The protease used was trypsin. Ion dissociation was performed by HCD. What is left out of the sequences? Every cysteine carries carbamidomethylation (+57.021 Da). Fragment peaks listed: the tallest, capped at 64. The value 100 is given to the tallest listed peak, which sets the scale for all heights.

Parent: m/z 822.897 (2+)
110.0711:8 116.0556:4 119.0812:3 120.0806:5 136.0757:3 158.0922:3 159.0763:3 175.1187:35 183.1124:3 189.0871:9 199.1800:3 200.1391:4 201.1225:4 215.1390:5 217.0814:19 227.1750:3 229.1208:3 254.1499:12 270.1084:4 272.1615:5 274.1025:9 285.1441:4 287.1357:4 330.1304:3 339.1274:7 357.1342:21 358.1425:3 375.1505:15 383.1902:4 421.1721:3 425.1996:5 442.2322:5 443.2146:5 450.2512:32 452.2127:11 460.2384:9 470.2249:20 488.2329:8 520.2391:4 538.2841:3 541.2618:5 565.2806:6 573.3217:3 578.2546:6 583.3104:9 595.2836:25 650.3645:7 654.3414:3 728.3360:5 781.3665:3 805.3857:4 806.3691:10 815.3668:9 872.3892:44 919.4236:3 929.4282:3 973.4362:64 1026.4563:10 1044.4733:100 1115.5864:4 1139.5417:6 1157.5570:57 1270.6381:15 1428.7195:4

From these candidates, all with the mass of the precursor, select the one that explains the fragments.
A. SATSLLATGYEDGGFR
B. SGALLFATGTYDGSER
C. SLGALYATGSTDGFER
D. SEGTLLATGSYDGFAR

D, i.e. SEGTLLATGSYDGFAR. b and y ions that find a matching peak: 4 for A, 1 for B, 2 for C and 13 for D.

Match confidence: confident
Explained peaks: imm(F) 120.0806, imm(Y) 136.0757, y1-NH3 158.0922, internal-GT 159.0763, y1 175.1187, a2 189.0871, internal-LL-CO 199.1800, internal-TL 215.1390, b2 217.0814, internal-LL 227.1750, internal-GTL-H2O 254.1499, internal-GTL 272.1615, b3 274.1025, b4 375.1505, a5 460.2384, b5-H2O 470.2249, b5 488.2329, b6-H2O 583.3104, b7-H2O 654.3414, y6 728.3360, y7 815.3668, y8 872.3892, y9 973.4362, y10-H2O 1026.4563, y10 1044.4733, y11-H2O 1139.5417, y11 1157.5570, y12 1270.6381, y14 1428.7195